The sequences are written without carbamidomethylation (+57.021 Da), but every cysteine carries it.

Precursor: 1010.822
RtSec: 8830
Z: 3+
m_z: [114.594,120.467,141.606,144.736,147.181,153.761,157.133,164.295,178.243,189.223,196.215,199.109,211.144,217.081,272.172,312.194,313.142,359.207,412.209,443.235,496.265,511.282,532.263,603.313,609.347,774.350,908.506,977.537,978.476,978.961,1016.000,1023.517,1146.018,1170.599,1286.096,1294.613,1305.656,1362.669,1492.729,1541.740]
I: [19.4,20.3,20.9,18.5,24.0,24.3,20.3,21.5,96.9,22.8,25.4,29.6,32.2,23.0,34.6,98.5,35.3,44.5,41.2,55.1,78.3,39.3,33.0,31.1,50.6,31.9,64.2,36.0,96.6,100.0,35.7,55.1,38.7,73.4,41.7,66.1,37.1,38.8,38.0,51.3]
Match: TPIMPSISFSEGLENEQFDDALIHSPR
Estimated confidence: 90%
Modified residues: none; Formula: C133H204N34O45S; Calculated mass: 3029.4441 Da; Share of listed intensity explained: 48%; Cleavages seen: 12 of 26; Source protein: Protein unc-112 (unc-112, Q18685); Organism: Caenorhabditis elegans
Annotated peaks: 272.17 y2 | 359.21 y3 | 496.27 y4 | 609.35 y5 | 908.51 y8 | 1023.52 y9 | 1170.60 y10 | 1541.74 y13 | 1146.02 y20++ | 1294.61 y23++ | 199.11 b2 | 312.19 b3 | 443.24 b4 | 1286.10 y23-NH3++ | 211.14 internal PI | 217.08 internal SE

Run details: The sample was sourced from Caenorhabditis elegans. The sample: material: whole body; genotype: wild type; treatment: Pseudomonas lurida MYb11; time: 12 h post L4 (young adult); medium: peptone-free medium plates. Cleaved with trypsin. The fragmentation method was HCD, and the measurements were made on Orbitrap Fusion Lumos.